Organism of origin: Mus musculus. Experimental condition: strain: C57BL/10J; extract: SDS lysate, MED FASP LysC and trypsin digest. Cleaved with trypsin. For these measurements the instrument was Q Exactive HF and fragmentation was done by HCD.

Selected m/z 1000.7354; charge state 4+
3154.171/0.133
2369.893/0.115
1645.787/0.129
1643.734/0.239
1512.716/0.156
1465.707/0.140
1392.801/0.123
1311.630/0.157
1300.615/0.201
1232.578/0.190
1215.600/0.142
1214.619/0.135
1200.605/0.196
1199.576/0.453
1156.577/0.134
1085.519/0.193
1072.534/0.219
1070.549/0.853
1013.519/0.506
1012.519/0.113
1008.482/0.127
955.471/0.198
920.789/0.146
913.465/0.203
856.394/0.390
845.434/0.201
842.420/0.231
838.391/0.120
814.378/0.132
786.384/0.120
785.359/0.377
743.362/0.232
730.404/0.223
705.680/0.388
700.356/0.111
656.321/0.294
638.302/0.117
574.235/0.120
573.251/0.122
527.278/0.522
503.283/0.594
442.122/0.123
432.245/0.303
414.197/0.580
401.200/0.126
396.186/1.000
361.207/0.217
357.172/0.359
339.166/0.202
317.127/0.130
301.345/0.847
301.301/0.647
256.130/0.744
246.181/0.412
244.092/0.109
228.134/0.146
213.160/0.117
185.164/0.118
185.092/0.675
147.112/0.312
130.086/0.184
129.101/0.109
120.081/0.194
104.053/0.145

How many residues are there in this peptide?
The peptide is 40 residues long.

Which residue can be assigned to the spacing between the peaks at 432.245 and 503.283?
The residue matching the gap of 71.038 is alanine (A), residue mass 71.037.

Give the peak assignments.
147.112 is y1 | 246.181 is y2 | 361.207 is y3 | 432.245 is y4 | 503.283 is y5 | 730.404 is y7 | 845.434 is y8 | 1013.519 is y10 | 1070.549 is y11 | 1199.576 is y12 | 1512.716 is y15 | 185.092 is b2 | 256.130 is b3 | 357.172 is b4 | 414.197 is b5 | 527.278 is b6 | 656.321 is b7 | 785.359 is b8 | 856.394 is b9 | 955.471 is b10 | 1311.630 is b14 | 129.101 is y1-H2O | 130.086 is y1-NH3 | 1300.615 is y25-H2O 2+ | 339.166 is b4-H2O | 396.186 is b5-H2O | 638.302 is b7-H2O | 838.391 is b9-H2O | 1008.482 is b11-H2O | 228.134 is a3 | 185.164 is internal LV-CO | 213.160 is internal LV | 244.092 is internal QD | 317.127 is internal MGQ | 401.200 is internal TGLE | 573.251 is internal PMGALC | 104.053 is M immonium | 120.081 is F immonium

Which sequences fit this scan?
[Acetyl]-AAATGLEEAVAPMGALCGLVQDFVMGQQEGPADQVAADVK
Match probability: 99%

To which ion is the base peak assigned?
What appears at m/z 396.186 is b5-H2O, namely the first 5 residues (AAATG), charge 1+ after loss of water.